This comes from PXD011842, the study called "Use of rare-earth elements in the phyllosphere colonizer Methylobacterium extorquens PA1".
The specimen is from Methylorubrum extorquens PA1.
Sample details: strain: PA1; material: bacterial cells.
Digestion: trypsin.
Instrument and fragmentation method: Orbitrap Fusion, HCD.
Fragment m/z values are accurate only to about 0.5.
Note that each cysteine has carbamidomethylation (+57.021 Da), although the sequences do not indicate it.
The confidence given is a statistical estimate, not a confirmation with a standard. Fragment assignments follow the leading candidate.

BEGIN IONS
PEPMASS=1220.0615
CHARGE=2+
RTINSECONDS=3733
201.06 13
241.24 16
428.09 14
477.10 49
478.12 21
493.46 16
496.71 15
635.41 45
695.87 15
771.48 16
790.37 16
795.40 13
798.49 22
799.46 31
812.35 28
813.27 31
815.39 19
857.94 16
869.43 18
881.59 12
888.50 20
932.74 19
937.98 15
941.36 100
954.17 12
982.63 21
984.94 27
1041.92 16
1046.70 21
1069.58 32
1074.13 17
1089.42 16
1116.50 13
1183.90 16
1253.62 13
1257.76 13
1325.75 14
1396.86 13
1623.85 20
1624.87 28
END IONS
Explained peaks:
635.41  y7
798.49  y8 +Y
869.43  y9 +A
1069.58  y11 +AE
1253.62  y13 +AL
1623.85  y17
812.35  y17++
941.36  y19++ +PC
1257.76  b13
982.63  b10-H2O
Assignment: TALEGSPCPSDAALAEAYGTSSAGR
ID confidence: 0.90
Modifications: only the fixed ones | Calculated mass: 2438.1020 Da | Bond coverage: 8 of 24 | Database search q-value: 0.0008 | Observed mass: 2438.108 Da